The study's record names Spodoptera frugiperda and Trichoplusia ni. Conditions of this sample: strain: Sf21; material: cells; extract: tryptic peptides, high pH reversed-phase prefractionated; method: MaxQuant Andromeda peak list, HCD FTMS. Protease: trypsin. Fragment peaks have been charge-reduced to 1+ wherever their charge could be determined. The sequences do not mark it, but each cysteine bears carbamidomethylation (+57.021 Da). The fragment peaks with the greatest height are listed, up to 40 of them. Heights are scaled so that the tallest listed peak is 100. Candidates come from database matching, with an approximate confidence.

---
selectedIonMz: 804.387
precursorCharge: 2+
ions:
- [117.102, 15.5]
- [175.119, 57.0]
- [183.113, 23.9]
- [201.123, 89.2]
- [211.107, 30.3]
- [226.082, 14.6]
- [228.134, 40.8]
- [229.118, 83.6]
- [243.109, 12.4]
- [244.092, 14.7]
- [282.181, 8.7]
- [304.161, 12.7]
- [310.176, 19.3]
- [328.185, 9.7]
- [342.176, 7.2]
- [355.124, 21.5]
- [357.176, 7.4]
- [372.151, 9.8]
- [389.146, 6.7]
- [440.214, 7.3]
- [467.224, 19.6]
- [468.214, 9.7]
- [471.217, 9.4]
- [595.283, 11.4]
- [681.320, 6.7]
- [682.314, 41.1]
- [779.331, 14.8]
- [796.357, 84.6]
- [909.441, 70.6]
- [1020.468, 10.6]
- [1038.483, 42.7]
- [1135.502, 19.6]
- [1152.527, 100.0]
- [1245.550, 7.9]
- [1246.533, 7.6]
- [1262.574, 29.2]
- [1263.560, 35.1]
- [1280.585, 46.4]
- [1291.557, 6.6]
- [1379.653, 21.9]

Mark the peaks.
y1 175.119
y2 304.161
y3 467.224
y4 595.283
y5 682.314
y6 796.357
y7 909.441
y8 1038.483
y9 1152.527
y10 1280.585
y11 1379.653
b2 229.118
b3 328.185
y6-NH3 779.331
y8-H2O 1020.468
y9-NH3 1135.502
y10-H2O 1262.574
y10-NH3 1263.560
b2-H2O 211.107
b3-H2O 310.176
b6-H2O 681.320
a2 201.123
internal NE-H2O 226.082
internal VQ 228.134
internal QN 243.109
internal NE 244.092
internal VQN 342.176
internal NEI 357.176
internal QNE 372.151
internal VQNE 471.217

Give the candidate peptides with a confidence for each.
EVVQNEINSQYER (99%)

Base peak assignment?
m/z 1152.527: y9, the last 9 residues (NEINSQYER), charge 1+.